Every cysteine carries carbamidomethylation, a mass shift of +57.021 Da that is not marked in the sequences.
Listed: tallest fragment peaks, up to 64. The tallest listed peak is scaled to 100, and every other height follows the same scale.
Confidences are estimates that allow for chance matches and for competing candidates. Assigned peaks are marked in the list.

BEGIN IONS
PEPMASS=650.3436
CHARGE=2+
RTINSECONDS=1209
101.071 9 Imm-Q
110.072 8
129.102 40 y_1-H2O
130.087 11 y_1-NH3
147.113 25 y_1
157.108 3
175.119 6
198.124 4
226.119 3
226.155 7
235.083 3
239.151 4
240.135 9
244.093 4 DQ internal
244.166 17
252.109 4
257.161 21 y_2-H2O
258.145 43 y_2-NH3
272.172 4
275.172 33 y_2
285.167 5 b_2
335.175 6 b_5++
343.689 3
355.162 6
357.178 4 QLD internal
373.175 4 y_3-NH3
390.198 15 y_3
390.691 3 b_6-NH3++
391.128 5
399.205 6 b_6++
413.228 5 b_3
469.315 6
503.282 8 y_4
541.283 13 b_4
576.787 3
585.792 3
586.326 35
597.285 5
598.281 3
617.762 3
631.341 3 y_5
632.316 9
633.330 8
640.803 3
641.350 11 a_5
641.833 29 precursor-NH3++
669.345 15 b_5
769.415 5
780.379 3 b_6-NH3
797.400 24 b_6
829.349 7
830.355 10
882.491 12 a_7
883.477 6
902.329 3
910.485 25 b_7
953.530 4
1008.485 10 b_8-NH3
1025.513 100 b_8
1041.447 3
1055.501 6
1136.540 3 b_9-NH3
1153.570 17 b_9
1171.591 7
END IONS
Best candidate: RQQQQQLDQK
Chance of being right: 0.99
Modifications: none
Chemical formula: C52H90N20O19
Matched intensity: 70%
Bonds covered: 8 of 9
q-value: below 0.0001
Protein: Protein HIRA (HIRA, P54198)
Organism: Homo sapiens
Precursor neutral mass: 1298.673 Da
Residues whose order the peaks leave open: R1-Q2

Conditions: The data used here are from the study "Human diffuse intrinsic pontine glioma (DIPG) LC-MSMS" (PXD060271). The sample derives from Homo sapiens. Experimental condition: material: cells; extract: anti-Flag immunoprecipitation. The digesting enzyme was trypsin. Spectra from Q Exactive HF, fragmentation method HCD.